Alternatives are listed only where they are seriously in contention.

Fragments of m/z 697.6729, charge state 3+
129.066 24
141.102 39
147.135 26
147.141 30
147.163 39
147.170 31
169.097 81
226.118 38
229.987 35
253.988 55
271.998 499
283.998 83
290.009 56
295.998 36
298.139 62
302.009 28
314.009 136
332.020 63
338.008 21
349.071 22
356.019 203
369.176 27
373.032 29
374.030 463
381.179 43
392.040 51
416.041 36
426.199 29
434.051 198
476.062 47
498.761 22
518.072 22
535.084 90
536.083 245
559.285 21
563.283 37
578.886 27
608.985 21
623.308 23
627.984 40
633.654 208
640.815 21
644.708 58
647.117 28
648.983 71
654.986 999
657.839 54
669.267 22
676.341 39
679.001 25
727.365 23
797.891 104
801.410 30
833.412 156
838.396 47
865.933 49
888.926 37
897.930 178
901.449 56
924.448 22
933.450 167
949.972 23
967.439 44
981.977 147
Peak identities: 129.066 = b2; 226.118 = b3; 369.176 = y6(2+); 381.179 = y3; 426.199 = b5; 623.308 = y5; 640.815 = y10(2+); 654.986 = y17(3+); 676.341 = parent-CH4SO(3+); 797.891 = y13(2+); 801.410 = y14-CH4SO(2+); 833.412 = y14(2+); 838.396 = y7; 865.933 = y15-CH4SO(2+); 888.926 = y15-H2O(2+); 897.930 = y15(2+); 901.449 = y16-CH4SO(2+); 924.448 = y16-H2O(2+); 933.450 = y16(2+); 949.972 = y17-CH4SO(2+); 967.439 = y8; 981.977 = y17(2+)
Sequence: GAPAEAGKEQK(+57.02)ETNIESM(+15.99)K
Confidence: tentative, 55%
Not ruled out: GAPAEAGK(+57.02)EQKETNIESM(+15.99)K (doubtful, 10%); GAPAEAGKE(+57.02)QKETNIESM(+15.99)K (doubtful, 5%); anything else (doubtful, 30%)

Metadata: organism=Homo sapiens. Sample conditions: material: recombinant DNMT3A1 (1-427) in complex with H3Kc36me2 nucleosomes; treatment: EDC/sulfo-NHS cross-linking; extract: gel bands above DNMT3A1 1-427, tryptic digest. Protein digestion was performed with trypsin. The data come from Orbitrap Fusion Lumos.